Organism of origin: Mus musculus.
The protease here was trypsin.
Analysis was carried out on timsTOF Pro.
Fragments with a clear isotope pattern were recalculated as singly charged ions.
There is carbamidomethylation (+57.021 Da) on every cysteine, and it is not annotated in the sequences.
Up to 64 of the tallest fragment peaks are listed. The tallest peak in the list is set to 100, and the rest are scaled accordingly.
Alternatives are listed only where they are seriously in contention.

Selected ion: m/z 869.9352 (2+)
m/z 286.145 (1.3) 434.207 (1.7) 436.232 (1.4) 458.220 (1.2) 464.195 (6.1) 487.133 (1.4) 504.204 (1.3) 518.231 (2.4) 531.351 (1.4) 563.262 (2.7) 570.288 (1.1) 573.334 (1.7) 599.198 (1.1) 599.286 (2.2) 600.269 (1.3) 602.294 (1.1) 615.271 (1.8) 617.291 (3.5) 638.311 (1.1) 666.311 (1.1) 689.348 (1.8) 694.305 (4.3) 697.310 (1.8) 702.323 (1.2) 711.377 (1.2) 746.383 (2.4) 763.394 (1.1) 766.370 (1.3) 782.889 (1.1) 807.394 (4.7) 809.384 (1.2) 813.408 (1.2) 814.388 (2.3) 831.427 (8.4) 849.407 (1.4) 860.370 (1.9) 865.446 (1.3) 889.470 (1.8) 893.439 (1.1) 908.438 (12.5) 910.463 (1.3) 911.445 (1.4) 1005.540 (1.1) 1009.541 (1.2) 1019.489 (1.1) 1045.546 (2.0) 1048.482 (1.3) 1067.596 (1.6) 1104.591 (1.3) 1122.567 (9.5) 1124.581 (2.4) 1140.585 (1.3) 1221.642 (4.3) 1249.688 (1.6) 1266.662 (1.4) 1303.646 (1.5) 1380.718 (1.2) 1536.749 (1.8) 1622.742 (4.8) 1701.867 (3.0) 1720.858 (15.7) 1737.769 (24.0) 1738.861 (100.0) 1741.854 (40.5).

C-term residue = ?
K (lysine).

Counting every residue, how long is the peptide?
A total of 15 residues.

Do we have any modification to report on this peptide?
Modified: yes (hydroxyisobutyrylation on K7).

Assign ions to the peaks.
mz,ion
1738.861,p
908.438,y8
1122.567,y9
831.427,b7
464.195,y4
807.394,y7
1221.642,y10
694.305,y6
617.291,b6
563.262,y5
518.231,b5
814.388,b7-NH3
599.286,b6-H2O
1045.546,b9
458.220,b8-NH3 2+
813.408,b7-H2O

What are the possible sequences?
MLDGTVK[hydroxyisobutyryl]TIMVDDSK [probable, 90%]

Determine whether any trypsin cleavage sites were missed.
Zero missed sites.